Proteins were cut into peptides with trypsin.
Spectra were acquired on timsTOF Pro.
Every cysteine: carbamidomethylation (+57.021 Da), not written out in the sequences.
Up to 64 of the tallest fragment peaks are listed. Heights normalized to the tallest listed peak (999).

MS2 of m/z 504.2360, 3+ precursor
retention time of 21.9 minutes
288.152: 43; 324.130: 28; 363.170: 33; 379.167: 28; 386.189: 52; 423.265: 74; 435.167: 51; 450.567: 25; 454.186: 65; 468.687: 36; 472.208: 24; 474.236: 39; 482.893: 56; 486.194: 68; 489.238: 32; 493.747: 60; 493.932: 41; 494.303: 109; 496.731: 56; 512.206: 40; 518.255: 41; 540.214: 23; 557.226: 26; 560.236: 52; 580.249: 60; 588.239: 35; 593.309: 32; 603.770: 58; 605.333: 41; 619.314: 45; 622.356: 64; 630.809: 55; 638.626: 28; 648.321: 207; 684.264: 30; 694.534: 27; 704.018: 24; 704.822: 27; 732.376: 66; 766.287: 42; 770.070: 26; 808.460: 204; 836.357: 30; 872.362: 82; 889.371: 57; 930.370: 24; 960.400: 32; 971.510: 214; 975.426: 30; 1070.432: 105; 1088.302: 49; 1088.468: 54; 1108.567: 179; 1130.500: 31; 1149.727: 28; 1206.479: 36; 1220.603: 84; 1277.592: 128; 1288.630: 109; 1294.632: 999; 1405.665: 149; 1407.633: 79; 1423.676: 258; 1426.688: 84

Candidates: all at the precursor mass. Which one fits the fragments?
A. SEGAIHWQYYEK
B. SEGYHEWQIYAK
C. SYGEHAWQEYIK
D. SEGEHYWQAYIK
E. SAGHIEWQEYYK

The answer is SEGEHYWQAYIK, option D.

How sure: 99%
Peak labels:
423.265,y3
494.303,y4
622.356,y5
808.460,y6
971.510,y7
1108.567,y8
619.314,y9^2+
1294.632,y10
1423.676,y11
540.214,b5
889.371,b7
1088.468,b9
605.333,y5-17
1220.603,y9-17
1277.592,y10-17
1405.665,y11-18
1070.432,b9-18
363.170,int(QAY)
386.189,int(WQA)